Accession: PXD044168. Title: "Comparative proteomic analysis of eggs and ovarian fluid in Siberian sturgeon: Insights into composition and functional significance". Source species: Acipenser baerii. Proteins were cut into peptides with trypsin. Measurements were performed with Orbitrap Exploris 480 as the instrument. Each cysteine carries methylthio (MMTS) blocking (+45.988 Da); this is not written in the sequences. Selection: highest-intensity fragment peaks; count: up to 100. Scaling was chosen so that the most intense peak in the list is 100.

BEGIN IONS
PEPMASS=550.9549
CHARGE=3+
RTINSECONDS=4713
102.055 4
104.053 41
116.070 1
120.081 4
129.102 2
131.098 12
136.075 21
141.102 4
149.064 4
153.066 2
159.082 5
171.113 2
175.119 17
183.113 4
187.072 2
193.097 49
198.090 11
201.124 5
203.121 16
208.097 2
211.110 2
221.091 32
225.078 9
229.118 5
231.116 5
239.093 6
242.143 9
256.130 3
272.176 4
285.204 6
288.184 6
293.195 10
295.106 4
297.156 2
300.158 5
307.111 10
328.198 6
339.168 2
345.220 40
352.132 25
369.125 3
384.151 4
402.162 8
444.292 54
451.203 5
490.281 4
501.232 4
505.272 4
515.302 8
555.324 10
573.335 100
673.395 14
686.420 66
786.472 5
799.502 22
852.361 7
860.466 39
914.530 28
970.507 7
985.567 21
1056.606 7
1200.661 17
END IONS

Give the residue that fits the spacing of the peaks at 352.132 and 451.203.
Taking the difference yields 99.071, in agreement with valine (V), residue mass 99.068.

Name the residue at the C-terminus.
Arginine (R).

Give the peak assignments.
{"573.335": "y(5)", "686.420": "y(6)", "444.292": "y(4)", "193.097": "a(2)", "104.053": "Imm-M", "221.091": "b(2)", "914.530": "y(8)", "352.132": "b(3)", "799.502": "y(7)", "985.567": "y(9)", "136.075": "Imm-Y", "1200.661": "y(12)", "175.119": "y(1)", "203.121": "MV-CO internal", "555.324": "y(5)-H2O", "852.361": "b(9)", "1056.606": "y(10)", "328.198": "y(3)-NH3", "231.116": "MV internal", "451.203": "b(4)", "201.124": "DL-CO internal", "229.118": "DL internal", "102.055": "Imm-E", "171.113": "GL internal", "187.072": "AD internal"}

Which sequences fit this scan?
GYMVGSAADLLEVGLR
Conf.: confident